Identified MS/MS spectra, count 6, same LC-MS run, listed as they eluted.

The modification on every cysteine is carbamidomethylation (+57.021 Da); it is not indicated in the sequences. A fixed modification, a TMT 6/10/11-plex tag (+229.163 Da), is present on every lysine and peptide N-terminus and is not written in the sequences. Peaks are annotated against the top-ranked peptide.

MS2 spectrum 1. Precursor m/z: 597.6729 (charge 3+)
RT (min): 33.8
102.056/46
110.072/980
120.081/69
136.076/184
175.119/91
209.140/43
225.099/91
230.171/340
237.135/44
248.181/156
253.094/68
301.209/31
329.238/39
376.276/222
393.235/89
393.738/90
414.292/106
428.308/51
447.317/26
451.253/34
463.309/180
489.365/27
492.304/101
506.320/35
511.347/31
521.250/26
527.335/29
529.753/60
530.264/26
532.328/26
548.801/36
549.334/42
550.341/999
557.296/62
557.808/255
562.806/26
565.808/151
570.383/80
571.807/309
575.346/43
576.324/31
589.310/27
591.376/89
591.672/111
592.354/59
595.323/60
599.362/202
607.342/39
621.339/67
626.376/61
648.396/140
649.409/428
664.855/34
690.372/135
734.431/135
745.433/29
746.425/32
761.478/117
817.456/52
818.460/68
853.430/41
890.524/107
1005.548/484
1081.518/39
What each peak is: y1 +K = 376.276; y2 +S = 463.309; y3 +S = 550.341; y4 +V = 649.409; y5(2+) +H = 393.738; y6(2+) +D = 451.253; b1 +Y = 393.235; b2 +V = 492.304; b3 +V = 591.376; b4 +G = 648.396; b5 +L = 761.478; b6 +E = 890.524; b7 +D = 1005.548; b8(2+) +H = 571.807; b9(2+) +V = 621.339; b10(2+) +S = 664.855; y3-18 = 532.328; b8-18(2+) = 562.806; parent-18(3+) = 591.672; internal-HV-28 = 209.140; internal-DH-28 = 225.099; internal-HV = 237.135; internal-DH = 253.094; imm(E) = 102.056; imm(H) = 110.072; imm(Y) = 136.076; tag ion = 230.171
Proposed sequence: YVVGLEDHVSSK
Est. probability: 0.99
Mods: only the fixed ones | Formula: C75[13C]8H133N17[15N]2O24

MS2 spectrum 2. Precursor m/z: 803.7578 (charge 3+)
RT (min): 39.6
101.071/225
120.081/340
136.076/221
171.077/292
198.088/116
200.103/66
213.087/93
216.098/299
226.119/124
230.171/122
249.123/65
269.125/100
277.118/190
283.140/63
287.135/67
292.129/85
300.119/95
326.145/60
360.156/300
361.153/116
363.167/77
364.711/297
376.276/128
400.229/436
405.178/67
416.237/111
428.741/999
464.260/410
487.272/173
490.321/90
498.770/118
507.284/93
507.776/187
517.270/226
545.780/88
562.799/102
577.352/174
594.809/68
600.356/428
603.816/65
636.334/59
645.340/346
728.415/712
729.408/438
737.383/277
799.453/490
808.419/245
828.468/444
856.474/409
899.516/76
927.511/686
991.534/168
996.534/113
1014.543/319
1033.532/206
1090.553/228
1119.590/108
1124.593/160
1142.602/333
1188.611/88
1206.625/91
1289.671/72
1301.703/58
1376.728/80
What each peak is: y1 +K = 376.276; y2 +N = 490.321; y3 +S = 577.352; y4 +C = 737.383; y5 +A = 808.419; y7 +PQ = 1033.532; y7(2+) = 517.270; y8 +G = 1090.553; y8(2+) = 545.780; b2 +EQ = 487.272; b3 +L = 600.356; b5 +EV = 828.468; b6 +Y = 991.534; b7 +Q = 1119.590; b8 +S = 1206.625; b10 +LG = 1376.728; b8-18 = 1188.611; b9-18 = 1301.703; internal-GPQ = 283.140; imm(Q) = 101.071; imm(Y) = 136.076; tag ion = 230.171
Proposed sequence: EQLEVYQSLGPQACSNK
Est. probability: 0.99
Mods: only the fixed ones | Formula: C98[13C]8H171N25[15N]2O34S

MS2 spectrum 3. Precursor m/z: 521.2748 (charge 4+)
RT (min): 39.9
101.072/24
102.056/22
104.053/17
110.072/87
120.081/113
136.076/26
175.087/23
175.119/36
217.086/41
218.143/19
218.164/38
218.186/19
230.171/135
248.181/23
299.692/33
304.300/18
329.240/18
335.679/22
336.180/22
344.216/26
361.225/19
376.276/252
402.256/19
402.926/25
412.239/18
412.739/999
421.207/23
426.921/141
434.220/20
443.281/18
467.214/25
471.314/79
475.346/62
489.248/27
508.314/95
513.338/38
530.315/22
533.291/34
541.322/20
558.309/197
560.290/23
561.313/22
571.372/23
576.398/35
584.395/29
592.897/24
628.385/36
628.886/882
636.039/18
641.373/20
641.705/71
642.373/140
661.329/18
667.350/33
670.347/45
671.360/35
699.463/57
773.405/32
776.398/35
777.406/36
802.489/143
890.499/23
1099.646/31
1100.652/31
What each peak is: y1 +K = 376.276; y2 +V = 475.346; b2 +AT = 402.256; b3 +Q = 530.315; b5 +QD = 773.405; imm(Q) = 101.072; imm(E) = 102.056; imm(M) = 104.053; imm(F) = 120.081; tag ion = 230.171
Proposed sequence: ATQQDFENAMNQVK
Est. probability: 0.90
Mods: only the fixed ones | Formula: C83[13C]8H146N22[15N]2O29S
Another precursor seems to contribute: VNDAFLHVMQR (3+, m/z 520.28): y1 = 175.119; y3 = 434.220; b2 = 443.281; y4 = 533.291; b3 = 558.309; y5 = 670.347

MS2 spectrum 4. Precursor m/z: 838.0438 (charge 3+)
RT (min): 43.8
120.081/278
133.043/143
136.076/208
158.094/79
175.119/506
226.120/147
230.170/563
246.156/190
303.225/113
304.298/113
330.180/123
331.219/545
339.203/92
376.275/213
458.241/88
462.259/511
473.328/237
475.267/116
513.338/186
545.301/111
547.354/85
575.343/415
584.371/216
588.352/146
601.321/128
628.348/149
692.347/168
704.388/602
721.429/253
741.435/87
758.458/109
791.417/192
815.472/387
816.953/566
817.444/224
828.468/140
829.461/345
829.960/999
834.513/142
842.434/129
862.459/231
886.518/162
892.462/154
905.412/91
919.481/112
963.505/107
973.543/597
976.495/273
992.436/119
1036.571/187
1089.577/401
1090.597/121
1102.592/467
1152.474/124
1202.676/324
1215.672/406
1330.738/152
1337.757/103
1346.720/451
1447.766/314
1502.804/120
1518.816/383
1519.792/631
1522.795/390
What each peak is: y1 +R = 175.119; y2 +A = 246.156; y6 = 692.347; y8 +SL = 892.462; y9 +A = 963.505; b3 +NQE = 601.321; b6 +SCG = 905.412; b7 +S = 992.436; b8 +C = 1152.474; y1-17 = 158.094; y6-64 = 628.348; y7-64 = 741.435; y8-64 = 828.468; imm(F) = 120.081; imm(C(cam)) = 133.043; imm(Y) = 136.076; tag ion = 230.170
Proposed sequence: NQESCGSCYSFASLGM(+15.99)LEAR
Est. probability: 0.90
Mods: oxidation on M16 | Formula: C100[13C]4H163N28[15N]O37S3
Another precursor seems to contribute: TMLESAGGLIQTAR (2+, m/z 838.97): y4 = 475.267; y5 = 588.352; b4 = 704.388; y7 = 758.458; b6 = 862.459; y9 = 886.518; b7 = 919.481; y11 = 1102.592; b10 = 1202.676; b11 = 1330.738; y13 = 1346.720

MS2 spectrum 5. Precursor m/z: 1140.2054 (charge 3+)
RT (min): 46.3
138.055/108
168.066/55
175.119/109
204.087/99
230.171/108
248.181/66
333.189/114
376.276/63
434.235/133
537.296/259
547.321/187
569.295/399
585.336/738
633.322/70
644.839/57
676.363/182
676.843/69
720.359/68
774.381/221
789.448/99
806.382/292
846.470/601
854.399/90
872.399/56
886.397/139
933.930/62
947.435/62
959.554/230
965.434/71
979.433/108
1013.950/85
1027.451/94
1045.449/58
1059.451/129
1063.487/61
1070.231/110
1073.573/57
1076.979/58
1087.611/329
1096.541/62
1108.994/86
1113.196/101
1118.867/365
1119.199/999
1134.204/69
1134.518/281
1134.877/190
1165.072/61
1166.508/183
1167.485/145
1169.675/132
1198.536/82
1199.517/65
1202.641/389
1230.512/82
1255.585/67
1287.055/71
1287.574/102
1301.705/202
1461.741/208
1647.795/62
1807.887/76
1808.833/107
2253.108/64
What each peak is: y1 +R = 175.119; y3 +GT = 333.189; y4 +T = 434.235; y5 +L = 547.321; y6 +E = 676.363; y7 +L = 789.448; y8 +G = 846.470; y9 +L = 959.554; y10 +Q = 1087.611; y11 +D = 1202.641; y12 +V = 1301.705; y13 +C = 1461.741; b5(2+) = 569.295; b6(2+) +Q = 633.322; b7(2+) +S = 676.843; b8(2+) +S = 720.359; b10(2+) +GD = 806.382; b11(2+) +C = 886.397; b12(2+) +W = 979.433; b13(2+) +C = 1059.451; b14(2+) +V = 1108.994; b15(2+) +D = 1166.508; parent-64(3+) = 1118.867; parent-18(3+) = 1134.204; parent-17(3+) = 1134.518; tag ion = 230.171; parent-64(3+) isotope = 1119.199
Proposed sequence: KM(+15.99)QCDQSSGDCWCVDQLGLELTGTR
Est. probability: 0.99
Mods: oxidation on M2 | Formula: C134[13C]8H230N38[15N]2O49S4

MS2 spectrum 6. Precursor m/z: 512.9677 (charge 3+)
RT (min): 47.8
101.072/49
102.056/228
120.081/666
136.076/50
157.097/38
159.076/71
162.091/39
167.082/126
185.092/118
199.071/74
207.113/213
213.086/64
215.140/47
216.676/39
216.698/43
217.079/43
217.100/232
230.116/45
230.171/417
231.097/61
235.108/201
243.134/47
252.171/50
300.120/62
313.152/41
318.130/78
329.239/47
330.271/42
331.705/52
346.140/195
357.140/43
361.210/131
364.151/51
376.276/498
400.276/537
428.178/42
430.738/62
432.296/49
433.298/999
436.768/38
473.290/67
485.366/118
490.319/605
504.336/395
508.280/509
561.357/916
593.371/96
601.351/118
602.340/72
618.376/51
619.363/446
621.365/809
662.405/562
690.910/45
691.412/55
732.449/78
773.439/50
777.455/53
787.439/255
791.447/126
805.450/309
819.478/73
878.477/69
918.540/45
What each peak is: y1 +K = 376.276; y2 +N = 490.319; y3 +E = 619.363; y4 +L = 732.449; y5 +S = 819.478; b1 +M = 361.210; b2 +F = 508.280; b3 +L = 621.365; b5 +PS = 805.450; b6 +L = 918.540; y2-17 = 473.290; y3-18 = 601.351; y3-17 = 602.340; b5-18 = 787.439; a3 = 593.371; a5 = 777.455; internal-PS-28 = 157.097; internal-PS-18 = 167.082; internal-PS = 185.092; internal-LE-28 = 215.140; internal-LE = 243.134; imm(E) = 102.056; imm(F) = 120.081; tag ion = 230.171
Proposed sequence: MFLPSLENK
Est. probability: 0.99
Mods: only the fixed ones | Formula: C65[13C]8H119N13[15N]2O18S

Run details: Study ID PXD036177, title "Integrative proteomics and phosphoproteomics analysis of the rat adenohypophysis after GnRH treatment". In terms of species, the sample is from Rattus norvegicus. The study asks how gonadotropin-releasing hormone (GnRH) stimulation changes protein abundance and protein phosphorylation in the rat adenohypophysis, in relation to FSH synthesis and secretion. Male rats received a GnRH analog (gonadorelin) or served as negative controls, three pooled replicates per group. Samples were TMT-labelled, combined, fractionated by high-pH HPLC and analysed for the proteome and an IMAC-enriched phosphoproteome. Sample details: material: adenohypophysis; multiplexed conditions: negative control and GnRH (gonadorelin) treated. Digestion enzyme: trypsin. For these measurements the instrument was Q Exactive HF and fragmentation was done by HCD.